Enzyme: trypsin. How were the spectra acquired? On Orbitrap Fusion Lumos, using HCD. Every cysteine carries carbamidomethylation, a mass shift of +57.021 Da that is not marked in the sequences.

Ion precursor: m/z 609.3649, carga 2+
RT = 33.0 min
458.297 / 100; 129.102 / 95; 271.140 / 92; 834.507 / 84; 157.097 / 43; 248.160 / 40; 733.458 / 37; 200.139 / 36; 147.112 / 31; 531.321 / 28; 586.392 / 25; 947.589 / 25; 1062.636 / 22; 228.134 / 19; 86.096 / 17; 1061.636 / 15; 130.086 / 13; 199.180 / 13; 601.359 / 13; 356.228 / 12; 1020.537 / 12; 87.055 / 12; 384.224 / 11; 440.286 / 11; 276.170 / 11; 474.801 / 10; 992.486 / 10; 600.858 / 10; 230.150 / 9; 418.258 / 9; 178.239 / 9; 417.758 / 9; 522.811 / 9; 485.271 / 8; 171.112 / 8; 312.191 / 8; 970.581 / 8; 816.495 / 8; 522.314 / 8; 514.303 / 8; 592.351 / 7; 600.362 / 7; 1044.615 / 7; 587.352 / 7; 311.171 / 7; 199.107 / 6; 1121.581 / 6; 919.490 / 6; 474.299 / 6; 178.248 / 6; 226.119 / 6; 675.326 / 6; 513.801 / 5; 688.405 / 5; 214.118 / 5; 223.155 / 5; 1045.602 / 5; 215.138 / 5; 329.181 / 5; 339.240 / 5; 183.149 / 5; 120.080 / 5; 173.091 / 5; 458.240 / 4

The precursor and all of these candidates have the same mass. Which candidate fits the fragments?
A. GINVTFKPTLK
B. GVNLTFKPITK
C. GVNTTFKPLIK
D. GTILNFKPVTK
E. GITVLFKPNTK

The answer is B, GVNLTFKPITK. Tally of matched b and y ions: 9 for A, 15 for B, 7 for C, 3 for D and 5 for E.

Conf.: confident, 99%
Fragment annotation: 147.112: y1; 248.160: y2; 458.297: y4; 586.392: y5; 733.458: y6; 834.507: y7; 417.758: y7++; 947.589: y8; 474.299: y8++; 1061.636: y9; 531.321: y9++; 157.097: b2; 271.140: b3; 384.224: b4; 485.271: b5; 130.086: y1-NH3; 230.150: y2-H2O; 440.286: y4-H2O; 816.495: y7-H2O; 1044.615: y9-NH3; 522.314: y9-H2O++; 522.811: y9-NH3++; 129.102: a2; 356.228: a4; 600.362: precursor-H2O++; 600.858: precursor-NH3++; 200.139: internal-NL-CO; 214.118: internal-VN; 215.138: internal-LT; 228.134: internal-NL; 276.170: internal-FK; 311.171: internal-NLT-H2O; 312.191: internal-PIT; 329.181: internal-NLT; 339.240: internal-KPI; 86.096: L/I immonium; 87.055: N immonium; 120.080: F immonium; 418.258: y7++ iso1; 601.359: precursor-NH3++ iso1